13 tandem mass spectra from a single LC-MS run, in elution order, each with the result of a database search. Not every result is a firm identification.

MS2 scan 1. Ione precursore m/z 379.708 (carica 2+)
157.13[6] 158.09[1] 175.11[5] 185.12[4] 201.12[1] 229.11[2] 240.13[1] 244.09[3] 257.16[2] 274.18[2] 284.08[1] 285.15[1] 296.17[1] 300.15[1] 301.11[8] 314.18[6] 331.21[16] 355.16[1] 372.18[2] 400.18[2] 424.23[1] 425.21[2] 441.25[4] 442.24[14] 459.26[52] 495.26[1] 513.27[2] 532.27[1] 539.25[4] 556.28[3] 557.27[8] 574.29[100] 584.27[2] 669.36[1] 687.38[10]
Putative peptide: ALDQGVR
Confidence in the match: 99%
Other candidates: none in contention
Modifications: none; Chemical formula: C31H55N11O11; Share of listed intensity explained: 91%
Ions assigned:
157.13,a_2
158.09,y_1-17
175.11,y_1
185.12,b_2
229.11,internal LD
257.16,y_2-17
274.18,y_2
285.15,internal QGV
300.15,b_3
301.11,internal DQG
314.18,y_3-17
331.21,y_3
400.18,internal DQGV
441.25,y_4-18
442.24,y_4-17
459.26,y_4
556.28,y_5-18
557.27,y_5-17
574.29,y_5
669.36,y_6-18
687.38,y_6

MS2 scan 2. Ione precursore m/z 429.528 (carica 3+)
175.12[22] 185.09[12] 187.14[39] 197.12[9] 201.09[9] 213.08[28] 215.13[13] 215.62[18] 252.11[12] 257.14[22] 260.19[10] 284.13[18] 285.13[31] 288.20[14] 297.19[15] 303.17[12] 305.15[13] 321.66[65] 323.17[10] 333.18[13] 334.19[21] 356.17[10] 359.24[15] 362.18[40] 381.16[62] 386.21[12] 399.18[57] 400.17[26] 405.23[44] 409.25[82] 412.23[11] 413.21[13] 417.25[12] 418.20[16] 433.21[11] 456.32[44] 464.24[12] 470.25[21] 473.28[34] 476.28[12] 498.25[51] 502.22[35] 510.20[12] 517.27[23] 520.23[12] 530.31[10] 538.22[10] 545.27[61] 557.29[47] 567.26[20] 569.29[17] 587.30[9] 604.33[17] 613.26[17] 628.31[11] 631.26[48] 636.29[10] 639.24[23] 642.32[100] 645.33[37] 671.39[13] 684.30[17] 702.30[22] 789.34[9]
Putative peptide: HFNVSAEES[Dehydrated]ER
Confidence in the match: 45%
Other candidates: HFNVSAEESE[Dehydrated]R (15%); HFNVSAEE[Dehydrated]SER (15%); HFNVSAE[Dehydrated]ESER (10%)
Ions assigned (first sequence):
257.14,a_2
284.13,b_5-18(2+)
285.13,b_2
381.16,b_3-18
399.18,b_3
470.25,a_4
498.25,b_4
502.22,y_4
567.26,b_5-18
613.26,y_5-18
631.26,y_5
684.30,y_6-18
702.30,y_6
789.34,y_7

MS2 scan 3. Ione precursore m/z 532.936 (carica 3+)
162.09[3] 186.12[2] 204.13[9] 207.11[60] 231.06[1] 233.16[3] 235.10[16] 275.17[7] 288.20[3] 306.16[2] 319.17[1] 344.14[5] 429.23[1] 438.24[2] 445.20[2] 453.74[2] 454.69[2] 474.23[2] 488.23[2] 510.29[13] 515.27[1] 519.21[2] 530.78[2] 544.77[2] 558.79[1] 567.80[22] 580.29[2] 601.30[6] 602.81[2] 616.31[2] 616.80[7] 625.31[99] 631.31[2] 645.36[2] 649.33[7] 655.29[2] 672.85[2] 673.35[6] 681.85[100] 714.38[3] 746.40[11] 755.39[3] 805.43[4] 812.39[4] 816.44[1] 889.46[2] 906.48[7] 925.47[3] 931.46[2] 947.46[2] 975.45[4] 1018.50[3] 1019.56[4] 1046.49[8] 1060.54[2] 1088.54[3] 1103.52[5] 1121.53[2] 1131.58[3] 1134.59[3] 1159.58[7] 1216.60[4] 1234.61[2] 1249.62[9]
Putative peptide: SFLN[Deamidated]DLTRPNYAGK
Confidence in the match: 99%
Other candidates: none in contention
Modifications: deamidation on N4; Chemical formula: C71H109N19O23; Share of listed intensity explained: 66%
Ions assigned:
235.10,b_2
275.17,y_3
344.14,internal LN[Deamidated]D
438.24,y_4
445.20,internal N[Deamidated]DLT
453.74,y_8(2+)
510.29,y_9(2+)
567.80,y_10(2+)
580.29,b_10(2+)
616.31,y_11-18(2+)
616.80,y_11-17(2+)
625.31,y_11(2+)
649.33,y_6
672.85,y_12-18(2+)
673.35,y_12-17(2+)
681.85,y_12(2+)
755.39,y_13(2+)
805.43,y_7
889.46,y_8-17
906.48,y_8
1019.56,y_9
1131.58,a_10
1134.59,y_10
1159.58,b_10
1249.62,y_11

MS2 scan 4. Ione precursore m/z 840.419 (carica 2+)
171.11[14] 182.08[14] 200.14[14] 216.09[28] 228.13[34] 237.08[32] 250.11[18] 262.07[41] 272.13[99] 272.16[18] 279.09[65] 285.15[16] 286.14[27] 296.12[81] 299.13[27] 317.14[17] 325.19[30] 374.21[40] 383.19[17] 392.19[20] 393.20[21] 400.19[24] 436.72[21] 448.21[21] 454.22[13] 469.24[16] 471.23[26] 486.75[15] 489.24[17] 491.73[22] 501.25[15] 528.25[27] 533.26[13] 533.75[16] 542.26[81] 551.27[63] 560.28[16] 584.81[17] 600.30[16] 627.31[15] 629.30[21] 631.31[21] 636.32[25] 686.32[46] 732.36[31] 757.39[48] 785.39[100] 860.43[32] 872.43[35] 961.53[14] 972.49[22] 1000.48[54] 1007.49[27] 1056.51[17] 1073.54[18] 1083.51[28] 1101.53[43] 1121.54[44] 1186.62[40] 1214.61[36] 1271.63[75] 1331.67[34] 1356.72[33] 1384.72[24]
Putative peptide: RN[Deamidated]QAGTGVSQTLGINY
Confidence in the match: 90%
Other candidates: RNQ[Deamidated]AGTGVSQTLGINY (10%)
Modifications: deamidation on N2; Chemical formula: C70H114N22O26; Share of listed intensity explained: 62%
Ions assigned (first sequence):
272.13,b_2
279.09,y_2-17
296.12,y_2
299.13,internal SQT-18
317.14,internal SQT
393.20,b_8(2+)
400.19,b_3
436.72,b_9(2+)
471.23,b_4
491.73,b_10-18(2+)
528.25,b_5
542.26,b_11-18(2+)
551.27,b_11(2+)
627.31,b_13-18(2+)
629.30,b_6
636.32,b_13(2+)
686.32,b_7
757.39,a_8
785.39,b_8
872.43,b_9
972.49,a_10
1000.48,b_10
1073.54,a_11
1083.51,b_11-18
1101.53,b_11
1186.62,a_12
1214.61,b_12
1271.63,b_13
1356.72,a_14
1384.72,b_14

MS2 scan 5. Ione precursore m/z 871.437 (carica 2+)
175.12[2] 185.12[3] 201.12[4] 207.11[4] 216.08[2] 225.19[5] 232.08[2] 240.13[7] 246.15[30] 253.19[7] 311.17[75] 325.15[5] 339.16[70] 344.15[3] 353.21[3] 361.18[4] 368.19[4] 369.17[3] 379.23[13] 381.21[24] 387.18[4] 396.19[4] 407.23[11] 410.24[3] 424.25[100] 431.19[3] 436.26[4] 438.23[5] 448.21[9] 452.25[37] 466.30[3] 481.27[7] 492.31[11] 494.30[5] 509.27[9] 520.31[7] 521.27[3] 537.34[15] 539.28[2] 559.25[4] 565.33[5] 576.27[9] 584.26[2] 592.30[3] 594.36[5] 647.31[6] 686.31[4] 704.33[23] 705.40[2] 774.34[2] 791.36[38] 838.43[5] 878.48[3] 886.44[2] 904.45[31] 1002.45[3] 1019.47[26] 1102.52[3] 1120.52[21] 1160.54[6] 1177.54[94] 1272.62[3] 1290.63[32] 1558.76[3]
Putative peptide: LAD[Dehydrated]GLLGTDLSGAQSDAR
Confidence in the match: 85%
Other candidates: none in contention
Modifications: dehydration on D3; Chemical formula: C72H120N22O28; Share of listed intensity explained: 81%
Ions assigned:
175.12,y_1
246.15,y_2
311.17,a_4
339.16,b_4
344.15,y_3-17
361.18,y_3
381.21,internal D[Dehydrated]GLL
387.18,internal LGTD
424.25,a_5
431.19,y_4-17
448.21,y_4
452.25,b_5
537.34,a_6
559.25,y_5-17
565.33,b_6
576.27,y_5
647.31,y_6
686.31,y_7-18
704.33,y_7
705.40,b_8-18
774.34,y_8-17
791.36,y_8
838.43,b_9
886.44,y_9-18
904.45,y_9
1002.45,y_10-17
1019.47,y_10
1102.52,y_11-18
1120.52,y_11
1177.54,y_12
1272.62,y_13-18
1290.63,y_13

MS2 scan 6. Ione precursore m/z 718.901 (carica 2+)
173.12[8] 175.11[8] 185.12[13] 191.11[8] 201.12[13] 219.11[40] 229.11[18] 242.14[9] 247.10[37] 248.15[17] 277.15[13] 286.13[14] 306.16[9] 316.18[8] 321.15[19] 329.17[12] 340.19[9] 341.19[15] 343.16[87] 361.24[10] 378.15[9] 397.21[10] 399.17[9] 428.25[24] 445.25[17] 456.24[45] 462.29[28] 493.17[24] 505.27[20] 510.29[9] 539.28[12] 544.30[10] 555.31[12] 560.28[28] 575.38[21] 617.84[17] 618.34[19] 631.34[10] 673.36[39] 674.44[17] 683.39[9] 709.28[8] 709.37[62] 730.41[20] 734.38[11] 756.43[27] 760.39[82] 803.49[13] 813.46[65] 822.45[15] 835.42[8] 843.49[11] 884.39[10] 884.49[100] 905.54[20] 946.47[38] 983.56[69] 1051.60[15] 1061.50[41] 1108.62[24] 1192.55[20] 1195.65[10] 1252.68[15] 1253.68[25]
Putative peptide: ALGSGFTEVITITK
Confidence in the match: 90%
Other candidates: none in contention
Modifications: none; Chemical formula: C65H109N15O21; Share of listed intensity explained: 13%
Ions assigned:
361.24,y_3
462.29,y_4
575.38,y_5
617.84,y_12-18(2+)
618.34,y_12-18(2+) 13C
674.44,y_6
683.39,y_13(2+)
803.49,y_7
1051.60,y_9
1108.62,y_10
1195.65,y_11
1252.68,y_12

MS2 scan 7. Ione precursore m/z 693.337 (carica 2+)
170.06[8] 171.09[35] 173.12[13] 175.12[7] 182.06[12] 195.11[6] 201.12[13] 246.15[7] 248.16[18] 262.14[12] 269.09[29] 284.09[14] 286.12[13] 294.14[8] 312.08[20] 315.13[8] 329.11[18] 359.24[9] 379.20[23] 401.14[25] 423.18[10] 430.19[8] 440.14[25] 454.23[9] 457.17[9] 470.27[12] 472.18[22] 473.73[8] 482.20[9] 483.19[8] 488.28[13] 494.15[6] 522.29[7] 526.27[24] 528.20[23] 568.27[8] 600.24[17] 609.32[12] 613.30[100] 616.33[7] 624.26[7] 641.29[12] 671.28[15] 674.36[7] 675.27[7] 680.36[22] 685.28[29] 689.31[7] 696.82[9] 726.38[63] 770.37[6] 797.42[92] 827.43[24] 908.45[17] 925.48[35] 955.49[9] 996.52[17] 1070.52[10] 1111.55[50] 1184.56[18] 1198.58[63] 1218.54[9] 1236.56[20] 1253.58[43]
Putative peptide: WSDAQAISFMTK selected as M+1
Confidence in the match: 90%
Other candidates: none in contention
Modifications: none; Chemical formula: C62H93N15O19S; Share of listed intensity explained: 41%
Ions assigned:
248.16,y_2
379.20,y_3
526.27,y_4
613.30,y_5
726.38,y_6
797.42,y_7
908.45,y_8-17
925.48,y_8
996.52,y_9
1111.55,y_10
1198.58,y_11

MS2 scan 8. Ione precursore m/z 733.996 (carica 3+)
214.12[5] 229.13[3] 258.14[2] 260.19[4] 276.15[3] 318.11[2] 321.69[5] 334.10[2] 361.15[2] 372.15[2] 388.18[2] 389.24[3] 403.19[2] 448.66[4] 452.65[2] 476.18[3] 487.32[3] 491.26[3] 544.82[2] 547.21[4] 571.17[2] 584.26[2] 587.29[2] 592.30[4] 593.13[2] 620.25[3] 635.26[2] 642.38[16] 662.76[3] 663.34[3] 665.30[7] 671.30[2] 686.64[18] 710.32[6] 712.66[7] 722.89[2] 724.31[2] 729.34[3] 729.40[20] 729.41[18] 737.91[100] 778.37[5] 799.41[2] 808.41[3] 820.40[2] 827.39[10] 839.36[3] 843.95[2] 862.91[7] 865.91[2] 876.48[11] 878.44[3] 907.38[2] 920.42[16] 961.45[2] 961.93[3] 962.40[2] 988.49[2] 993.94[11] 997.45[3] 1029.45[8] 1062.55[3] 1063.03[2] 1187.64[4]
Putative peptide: AAAM[Oxidation]DAPVDLEDAFSPGVLEK with a calcium ion in place of two protons (+37.947 Da); the site is not settled
Confidence in the match: 90%
Other candidates: none in contention
Ions assigned:
214.12,b_3
276.15,y_2
321.69,y_6(2+)
361.15,b_4
389.24,y_3
403.19,internal AFSP
476.18,b_5
547.21,b_6
587.29,y_11-18(2+)
642.38,y_6
686.64,y_19(3+)
710.32,y_20(3+)
712.66,prec-64(3+)
729.34,y_13(2+)
729.41,y_7
827.39,y_15(2+)
862.91,y_16(2+)
876.48,y_8
920.42,y_17(2+)
961.93,y_18-64(2+)
993.94,y_18(2+)
997.45,y_19-64(2+)
1029.45,y_19(2+)
1062.55,y_10

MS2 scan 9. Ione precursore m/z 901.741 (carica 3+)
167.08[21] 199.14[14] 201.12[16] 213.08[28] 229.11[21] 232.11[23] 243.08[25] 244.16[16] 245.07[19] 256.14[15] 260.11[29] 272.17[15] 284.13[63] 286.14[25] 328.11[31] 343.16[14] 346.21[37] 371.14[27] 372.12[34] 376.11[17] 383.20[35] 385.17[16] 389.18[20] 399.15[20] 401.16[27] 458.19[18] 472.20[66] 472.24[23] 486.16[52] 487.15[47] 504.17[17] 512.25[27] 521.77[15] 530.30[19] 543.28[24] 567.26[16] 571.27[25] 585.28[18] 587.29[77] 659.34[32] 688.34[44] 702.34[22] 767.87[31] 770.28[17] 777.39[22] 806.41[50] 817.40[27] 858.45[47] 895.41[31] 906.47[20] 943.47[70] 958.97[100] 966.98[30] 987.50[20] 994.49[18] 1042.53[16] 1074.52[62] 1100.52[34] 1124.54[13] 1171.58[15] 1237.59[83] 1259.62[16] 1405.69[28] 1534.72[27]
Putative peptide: QMEDPDAPWVEFSEVHFEQAGVR
Confidence in the match: 99%
Other candidates: none in contention
Modifications: none; Chemical formula: C120H171N31O39S; Share of listed intensity explained: 45%
Ions assigned:
232.11,a_2
243.08,b_2-17
260.11,b_2
371.14,b_3-18
372.12,b_3-17
383.20,internal PWV
399.15,internal DPDA
472.24,y_8(2+)
486.16,b_4-18
487.15,b_4-17
504.17,b_4
512.25,internal PWVE
521.77,y_9(2+)
530.30,y_5
659.34,y_6
767.87,y_13(2+)
770.28,b_7-17
806.41,y_7
817.40,y_14(2+)
943.47,y_8
958.97,y_16(2+)
994.49,y_17(2+)
1042.53,y_9
1100.52,y_19(2+)
1171.58,y_10
1405.69,y_12
1534.72,y_13

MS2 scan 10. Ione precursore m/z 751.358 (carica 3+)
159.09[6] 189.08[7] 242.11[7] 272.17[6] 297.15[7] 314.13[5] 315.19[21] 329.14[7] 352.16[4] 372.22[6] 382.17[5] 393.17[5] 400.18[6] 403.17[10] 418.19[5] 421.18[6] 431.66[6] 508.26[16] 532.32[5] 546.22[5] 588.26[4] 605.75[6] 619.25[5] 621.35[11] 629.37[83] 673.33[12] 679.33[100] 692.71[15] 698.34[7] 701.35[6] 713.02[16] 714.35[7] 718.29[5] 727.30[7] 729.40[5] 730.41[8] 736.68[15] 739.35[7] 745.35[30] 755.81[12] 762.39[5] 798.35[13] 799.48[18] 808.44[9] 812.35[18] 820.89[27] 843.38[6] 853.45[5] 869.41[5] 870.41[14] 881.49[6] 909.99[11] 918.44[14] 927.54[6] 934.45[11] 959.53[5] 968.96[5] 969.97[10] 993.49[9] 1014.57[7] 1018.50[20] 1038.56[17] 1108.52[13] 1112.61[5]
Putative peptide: DTPAQVPDTQFSQGIPFLPR with a calcium ion in place of two protons (+37.947 Da) (unlocalised)
Confidence in the match: 90%
Other candidates: none in contention
Ions assigned:
272.17,y_2
297.15,internal PAQ
314.13,b_3
315.19,y_5(2+)
532.32,y_4
629.37,y_5
679.33,y_18(3+)
713.02,y_19(3+)
745.35,prec-18(3+)
799.48,y_7
820.89,y_14(2+)
870.41,y_15(2+)
927.54,y_8
934.45,y_16(2+)
969.97,y_17(2+)
1014.57,y_9
1018.50,y_18(2+)

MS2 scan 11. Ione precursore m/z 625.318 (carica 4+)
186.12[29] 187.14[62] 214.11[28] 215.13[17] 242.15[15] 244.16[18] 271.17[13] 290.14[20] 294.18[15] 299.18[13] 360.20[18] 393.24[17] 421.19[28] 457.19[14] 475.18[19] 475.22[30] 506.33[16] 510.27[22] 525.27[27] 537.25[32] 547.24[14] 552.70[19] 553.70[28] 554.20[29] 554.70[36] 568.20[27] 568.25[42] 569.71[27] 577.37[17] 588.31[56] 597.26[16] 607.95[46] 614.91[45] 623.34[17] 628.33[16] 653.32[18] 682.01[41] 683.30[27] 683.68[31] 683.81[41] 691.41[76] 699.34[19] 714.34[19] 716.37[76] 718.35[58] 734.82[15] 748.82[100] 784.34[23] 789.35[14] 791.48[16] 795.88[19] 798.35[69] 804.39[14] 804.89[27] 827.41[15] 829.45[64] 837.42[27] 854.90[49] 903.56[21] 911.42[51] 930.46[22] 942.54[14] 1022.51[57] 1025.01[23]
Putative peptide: NVLQPSSVDSQTAMVLVNAIVFK + a calcium ion in place of two protons (+37.947 Da) (site open)
Confidence in the match: 40%
Other candidates: none in contention
Ions assigned:
186.12,a_2
214.11,b_2
294.18,y_2
393.24,y_3
506.33,y_4
577.37,y_5
691.41,y_6
837.42,y_15(2+)
903.56,y_8
930.46,y_17(2+)
1022.51,y_19(2+)

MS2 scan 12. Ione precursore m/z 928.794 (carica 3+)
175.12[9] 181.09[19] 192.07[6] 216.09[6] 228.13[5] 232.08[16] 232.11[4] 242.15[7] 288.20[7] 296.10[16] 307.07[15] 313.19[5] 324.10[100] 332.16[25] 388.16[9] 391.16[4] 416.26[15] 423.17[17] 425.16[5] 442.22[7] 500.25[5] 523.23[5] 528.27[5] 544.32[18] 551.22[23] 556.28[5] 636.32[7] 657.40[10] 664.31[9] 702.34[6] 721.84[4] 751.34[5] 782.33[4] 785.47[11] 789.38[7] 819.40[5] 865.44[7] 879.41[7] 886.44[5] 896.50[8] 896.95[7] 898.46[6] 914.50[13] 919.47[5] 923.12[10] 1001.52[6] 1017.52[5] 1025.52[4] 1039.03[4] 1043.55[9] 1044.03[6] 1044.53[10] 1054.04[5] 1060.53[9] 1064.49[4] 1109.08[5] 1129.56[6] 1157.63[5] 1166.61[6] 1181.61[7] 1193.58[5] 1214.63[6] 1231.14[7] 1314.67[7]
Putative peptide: YC[Carbamidomethyl]VQLSQIQAQISALEEQLQQIR, carrying a potassium ion in place of a proton (+37.956 Da) at an undetermined site
Confidence in the match: 90%
Other candidates: none in contention
Ions assigned:
242.15,internal QL
288.20,y_2
296.10,a_2
313.19,internal IQA
324.10,b_2
388.16,internal C[Carbamidomethyl]VQ
416.26,y_3
423.17,b_3
523.23,a_4
544.32,y_4
551.22,b_4
636.32,a_5
657.40,y_5
664.31,b_5
751.34,b_6
785.47,y_6
879.41,b_7
896.50,y_7-18
896.95,y_15(2+)
914.50,y_7
923.12,prec-17(3+)
1017.52,y_17(2+)
1109.08,y_19-17(2+)
1181.61,y_20(2+)
1231.14,y_21(2+)

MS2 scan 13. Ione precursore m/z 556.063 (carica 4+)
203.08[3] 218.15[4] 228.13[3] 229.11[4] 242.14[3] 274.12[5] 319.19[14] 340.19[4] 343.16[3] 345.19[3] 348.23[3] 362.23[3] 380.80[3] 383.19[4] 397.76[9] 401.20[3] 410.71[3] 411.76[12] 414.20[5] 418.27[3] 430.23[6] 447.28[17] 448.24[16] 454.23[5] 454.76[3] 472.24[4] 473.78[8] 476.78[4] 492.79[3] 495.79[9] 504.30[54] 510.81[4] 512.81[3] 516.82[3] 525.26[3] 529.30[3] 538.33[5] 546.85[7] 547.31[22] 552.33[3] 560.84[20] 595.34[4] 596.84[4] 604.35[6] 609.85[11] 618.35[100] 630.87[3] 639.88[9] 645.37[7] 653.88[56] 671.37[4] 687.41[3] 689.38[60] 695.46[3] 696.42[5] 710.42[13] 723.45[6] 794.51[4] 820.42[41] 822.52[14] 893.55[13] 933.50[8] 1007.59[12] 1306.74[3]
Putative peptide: KVRPELVANLD[Dehydrated]ALMAAVETAK
Confidence in the match: 55%
Other candidates: none in contention
Ions assigned:
319.19,y_3
340.19,internal PEL
345.19,y_7(2+)
362.23,b_6(2+)
410.71,y_8(2+)
411.76,b_7(2+)
430.23,y_4-18
447.28,b_8(2+)
448.24,y_4
495.79,b_9-17(2+)
504.30,b_9(2+)
529.30,y_5-18
547.31,y_5
552.33,b_10-17(2+)
560.84,b_10(2+)
671.37,y_7-18
689.38,y_7
695.46,a_6
723.45,b_6
820.42,y_8
822.52,b_7
893.55,b_8
933.50,y_9
1007.59,b_9

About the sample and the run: The sample was sourced from Pseudomonas phage LUZ19. Proteins were digested with trypsin. MS used: impact II.